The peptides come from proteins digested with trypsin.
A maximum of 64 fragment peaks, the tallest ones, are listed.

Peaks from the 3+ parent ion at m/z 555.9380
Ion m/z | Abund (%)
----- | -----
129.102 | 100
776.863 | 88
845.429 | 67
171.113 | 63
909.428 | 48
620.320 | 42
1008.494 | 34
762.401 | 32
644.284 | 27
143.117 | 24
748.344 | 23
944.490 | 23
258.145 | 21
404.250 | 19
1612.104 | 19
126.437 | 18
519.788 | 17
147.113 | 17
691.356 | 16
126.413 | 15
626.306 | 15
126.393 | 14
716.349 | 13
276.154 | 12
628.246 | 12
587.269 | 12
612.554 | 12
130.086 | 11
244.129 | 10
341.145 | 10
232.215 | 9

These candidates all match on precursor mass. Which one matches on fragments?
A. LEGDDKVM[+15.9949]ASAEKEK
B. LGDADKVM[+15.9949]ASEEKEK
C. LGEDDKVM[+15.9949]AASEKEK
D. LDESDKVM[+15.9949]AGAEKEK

Answer: C

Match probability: 99%
Ion assignments:
ion	m/z
y1-H2O	129.10
y14^2	776.86
y8-CH4SO	845.43
b2	171.11
y8	909.43
y5	620.32
y9	1008.49
y7	762.40
a2	143.12
y13^2	748.34
y2-H2O	258.15
y3	404.25
y1	147.11
y6	691.36
y11^2	626.31
y13-CH4SO^2	716.35
y2	276.15
y1-NH3	130.09
internal DK	244.13